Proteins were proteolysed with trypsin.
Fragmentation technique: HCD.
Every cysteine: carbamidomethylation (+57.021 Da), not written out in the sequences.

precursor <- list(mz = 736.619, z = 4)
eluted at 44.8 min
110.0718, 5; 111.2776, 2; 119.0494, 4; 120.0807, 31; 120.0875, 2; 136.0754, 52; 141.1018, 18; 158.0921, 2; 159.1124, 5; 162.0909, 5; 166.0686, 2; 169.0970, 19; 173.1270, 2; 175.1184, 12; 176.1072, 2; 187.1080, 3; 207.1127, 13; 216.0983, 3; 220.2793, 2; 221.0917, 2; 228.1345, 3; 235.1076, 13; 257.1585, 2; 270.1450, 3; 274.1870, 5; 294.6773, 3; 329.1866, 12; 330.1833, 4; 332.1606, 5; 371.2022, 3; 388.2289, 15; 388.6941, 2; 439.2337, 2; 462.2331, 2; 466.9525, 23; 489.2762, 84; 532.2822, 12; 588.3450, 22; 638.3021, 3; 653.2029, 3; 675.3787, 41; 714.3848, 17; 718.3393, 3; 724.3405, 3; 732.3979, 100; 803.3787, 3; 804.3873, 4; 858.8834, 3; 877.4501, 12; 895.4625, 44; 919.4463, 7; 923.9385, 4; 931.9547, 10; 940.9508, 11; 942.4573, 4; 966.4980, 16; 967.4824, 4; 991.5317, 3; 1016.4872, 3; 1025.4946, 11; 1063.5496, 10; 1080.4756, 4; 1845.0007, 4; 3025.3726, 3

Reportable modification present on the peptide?
No, nothing to report.

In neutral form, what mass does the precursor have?
2942.447 Da, found by subtracting 1.00728 from the m/z and multiplying the difference by 4.

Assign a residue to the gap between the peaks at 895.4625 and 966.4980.
The match is alanine (A): gap 71.0355, residue mass 71.0371.

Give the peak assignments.
y1 +R = 175.1184, y2 +V = 274.1870, y3 +N = 388.2289, y4 +T = 489.2762, y5 +V = 588.3450, y5²⁺ = 294.6773, y6 +S = 675.3787, y7 +G = 732.3979, y8 +Y = 895.4625, y9 +A = 966.4980, y10 +P = 1063.5496, y10²⁺ = 532.2822, b2 +FS = 235.1076, b4 +IN = 462.2331, b7 +GHF = 803.3787, b16²⁺ = 940.9508, y1-NH3 = 158.0921, y2-NH3 = 257.1585, y3-NH3 = 371.2022, y6-H2O²⁺ = 329.1866, y7-H2O = 714.3848, y8-H2O = 877.4501, y8-H2O²⁺ = 439.2337, b3-H2O = 330.1833, b6-H2O = 638.3021, b16-H2O²⁺ = 931.9547, b18-NH3²⁺ = 1016.4872, a2 = 207.1127, internal PA-CO = 141.1018, internal SV-CO = 159.1124, internal PA = 169.0970, internal SV = 187.1080, internal TN = 216.0983, internal YG = 221.0917, internal IN = 228.1345, internal TPA = 270.1450, internal PAY = 332.1606, immonium H = 110.0718, immonium F = 120.0807, immonium Y = 136.0754

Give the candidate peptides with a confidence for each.
FSINGHFYNHKTSVFTPAYGSVTNVR
Confidence: 0.99

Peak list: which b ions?
b2, b4, b7 and b16.